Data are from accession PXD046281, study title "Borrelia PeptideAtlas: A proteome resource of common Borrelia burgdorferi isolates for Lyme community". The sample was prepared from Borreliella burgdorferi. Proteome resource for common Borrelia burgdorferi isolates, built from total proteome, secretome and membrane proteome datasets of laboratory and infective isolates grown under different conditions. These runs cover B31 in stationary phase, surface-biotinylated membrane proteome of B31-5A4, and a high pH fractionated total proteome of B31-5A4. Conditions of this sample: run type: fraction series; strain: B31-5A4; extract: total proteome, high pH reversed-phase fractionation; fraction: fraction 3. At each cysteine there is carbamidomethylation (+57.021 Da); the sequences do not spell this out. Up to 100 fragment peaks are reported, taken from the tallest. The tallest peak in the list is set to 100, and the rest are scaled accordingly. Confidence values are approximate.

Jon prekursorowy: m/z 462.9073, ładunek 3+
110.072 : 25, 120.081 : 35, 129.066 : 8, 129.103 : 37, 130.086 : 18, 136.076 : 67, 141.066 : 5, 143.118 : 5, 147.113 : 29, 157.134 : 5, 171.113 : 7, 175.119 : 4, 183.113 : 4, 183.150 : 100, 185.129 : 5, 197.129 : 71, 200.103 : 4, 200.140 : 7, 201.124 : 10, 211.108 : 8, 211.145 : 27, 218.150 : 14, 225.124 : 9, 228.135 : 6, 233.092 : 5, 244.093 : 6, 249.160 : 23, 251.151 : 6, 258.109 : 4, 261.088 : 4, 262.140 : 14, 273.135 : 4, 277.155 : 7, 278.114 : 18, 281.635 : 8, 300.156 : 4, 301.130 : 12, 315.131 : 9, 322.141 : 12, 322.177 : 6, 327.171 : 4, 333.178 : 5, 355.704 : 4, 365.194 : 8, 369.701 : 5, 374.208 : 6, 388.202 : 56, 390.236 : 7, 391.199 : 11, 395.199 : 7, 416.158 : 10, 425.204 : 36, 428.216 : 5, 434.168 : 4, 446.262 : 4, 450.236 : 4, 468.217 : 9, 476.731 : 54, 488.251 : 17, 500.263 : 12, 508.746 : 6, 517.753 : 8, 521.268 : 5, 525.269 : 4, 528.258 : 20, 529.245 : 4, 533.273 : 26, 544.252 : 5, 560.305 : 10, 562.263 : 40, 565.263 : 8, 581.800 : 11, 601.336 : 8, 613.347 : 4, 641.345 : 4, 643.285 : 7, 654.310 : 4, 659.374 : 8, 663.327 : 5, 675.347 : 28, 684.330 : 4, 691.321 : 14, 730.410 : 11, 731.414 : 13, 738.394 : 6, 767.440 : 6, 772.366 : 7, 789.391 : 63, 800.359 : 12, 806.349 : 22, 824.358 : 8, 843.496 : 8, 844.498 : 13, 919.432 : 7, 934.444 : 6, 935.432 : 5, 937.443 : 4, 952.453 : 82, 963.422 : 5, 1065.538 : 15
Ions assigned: 147.113 = y(1)+ +K, 262.140 = y(2)+ +D, 425.204 = y(3)+ +Y, 562.263 = y(4)+ +H, 281.635 = y(4)++, 675.347 = y(5)+ +L, 789.391 = y(6)+ +N, 395.199 = y(6)++, 952.453 = y(7)+ +Y, 476.731 = y(7)++, 1065.538 = y(8)+ +I, 533.273 = y(8)++, 581.800 = y(9)++ +P, 388.202 = y(9)+++, 225.124 = b(2)+ +[Glu->pyro-Glu]-EL, 322.177 = b(3)+ +P, 129.103 = y(1)-H2O+, 130.086 = y(1)-NH3+, 544.252 = y(4)-H2O+, 772.366 = y(6)-NH3+, 934.444 = y(7)-H2O+, 935.432 = y(7)-NH3+, 468.217 = y(7)-NH3++, 197.129 = a(2)+, 183.150 = int(LP-CO), 200.140 = int(NL-CO), 211.145 = int(LP), 228.135 = int(NL), 249.160 = int(IY-CO), 251.151 = int(LH), 273.135 = int(HY-CO), 277.155 = int(IY), 278.114 = int(YN), 301.130 = int(HY), 365.194 = int(NLH), 374.208 = int(PIY), 391.199 = int(IYN), 416.158 = int(HYD), 488.251 = int(PIYN), 528.258 = int(YNLH), 529.245 = int(LHYD), 601.336 = int(PIYNL), 738.394 = int(PIYNLH), 110.072 = immonium H, 136.076 = immonium Y
Sequence: [Glu->pyro-Glu]-ELPIYNLHYDK, very high
Chemical formula: C66H95N15O18 | Calculated monoisotopic mass: 1385.6980 Da | Share of listed intensity explained: 71% | Order not shown by the fragments: E1-L2